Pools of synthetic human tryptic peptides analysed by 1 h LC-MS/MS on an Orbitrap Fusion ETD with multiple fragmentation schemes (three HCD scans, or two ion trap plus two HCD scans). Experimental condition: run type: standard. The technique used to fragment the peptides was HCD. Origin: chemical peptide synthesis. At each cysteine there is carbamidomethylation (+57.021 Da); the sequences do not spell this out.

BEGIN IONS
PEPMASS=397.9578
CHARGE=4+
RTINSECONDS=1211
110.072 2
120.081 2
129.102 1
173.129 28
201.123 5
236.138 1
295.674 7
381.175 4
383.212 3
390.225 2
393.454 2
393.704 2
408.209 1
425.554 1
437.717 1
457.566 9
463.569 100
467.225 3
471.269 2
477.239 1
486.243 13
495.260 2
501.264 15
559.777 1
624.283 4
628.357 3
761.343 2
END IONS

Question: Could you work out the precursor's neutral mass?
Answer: The m/z less the proton mass (1.00728), all multiplied by 4, is 1587.802 Da.

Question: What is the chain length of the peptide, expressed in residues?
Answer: The peptide is 14 residues long.

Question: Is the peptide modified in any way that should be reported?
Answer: Nope.

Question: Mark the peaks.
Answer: y4 = 408.209, y6 +SE = 624.283, y7 +H = 761.343, y7^2+ = 381.175, y8^2+ +L = 437.717, y9^2+ +P = 486.243, y10^2+ +F = 559.777, y11^3+ +R = 425.554, y12^3+ +N = 463.569, y13^3+ +I = 501.264, b2 +SI = 201.123, b4 +NR = 471.269, b4^2+ = 236.138, y1-18 = 129.102, y9-18^2+ = 477.239, a2 = 173.129, precursor-18^4+ = 393.454, precursor-17^4+ = 393.704, internal-LHSE = 467.225, H immonium = 110.072, F immonium = 120.081

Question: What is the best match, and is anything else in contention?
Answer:
  SINRFPLHSESSSK	99%

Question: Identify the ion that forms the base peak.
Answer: m/z 463.569 is assigned as y12^3+, that is, the last 12 residues (NRFPLHSESSSK), charge 3+.